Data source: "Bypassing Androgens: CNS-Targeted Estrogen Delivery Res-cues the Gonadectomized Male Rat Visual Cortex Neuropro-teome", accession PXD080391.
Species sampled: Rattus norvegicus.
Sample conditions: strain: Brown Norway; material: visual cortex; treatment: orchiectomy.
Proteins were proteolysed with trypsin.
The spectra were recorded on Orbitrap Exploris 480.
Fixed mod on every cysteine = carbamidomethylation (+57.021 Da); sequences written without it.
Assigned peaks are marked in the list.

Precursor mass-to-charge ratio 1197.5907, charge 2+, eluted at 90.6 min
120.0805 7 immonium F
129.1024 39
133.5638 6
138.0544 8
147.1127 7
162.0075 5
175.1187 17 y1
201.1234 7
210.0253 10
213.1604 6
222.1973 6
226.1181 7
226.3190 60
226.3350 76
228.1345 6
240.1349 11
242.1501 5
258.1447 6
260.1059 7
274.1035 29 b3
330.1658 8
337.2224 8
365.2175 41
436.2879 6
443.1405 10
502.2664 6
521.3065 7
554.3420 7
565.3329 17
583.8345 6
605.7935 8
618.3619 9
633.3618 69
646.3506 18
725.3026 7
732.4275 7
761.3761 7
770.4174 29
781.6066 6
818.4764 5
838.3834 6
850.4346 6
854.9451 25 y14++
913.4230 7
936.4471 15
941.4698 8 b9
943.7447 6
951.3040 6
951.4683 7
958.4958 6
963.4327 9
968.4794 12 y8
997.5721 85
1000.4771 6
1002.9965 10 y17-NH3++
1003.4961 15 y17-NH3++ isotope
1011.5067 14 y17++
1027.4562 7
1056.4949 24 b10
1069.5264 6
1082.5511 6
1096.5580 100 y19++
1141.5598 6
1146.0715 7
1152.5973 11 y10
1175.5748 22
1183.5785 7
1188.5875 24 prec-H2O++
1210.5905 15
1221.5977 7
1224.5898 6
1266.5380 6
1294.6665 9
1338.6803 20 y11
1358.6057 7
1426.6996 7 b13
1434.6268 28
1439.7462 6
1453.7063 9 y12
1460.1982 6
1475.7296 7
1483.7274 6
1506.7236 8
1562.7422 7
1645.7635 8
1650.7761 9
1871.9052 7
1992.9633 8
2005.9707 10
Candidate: SDAVPSEVRDWLASTFTQQTR
Confidence: probable, 90%
PTMs: none | Elemental formula: C103H160N30O36 | Mass error: +2.4 ppm | Intensity explained: 26% | Bond coverage: 9 of 20 | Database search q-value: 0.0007 | Source protein: Dual specificity calcium/calmodulin-dependent 3',5'-cyclic nucleotide phosphodiesterase 1B (Pde1b, Q01066) | Neutral mass: 2393.167 Da | Stretches of unproven order: S1-D2, P5-E7, V8-R9, L12-A13, S14-T20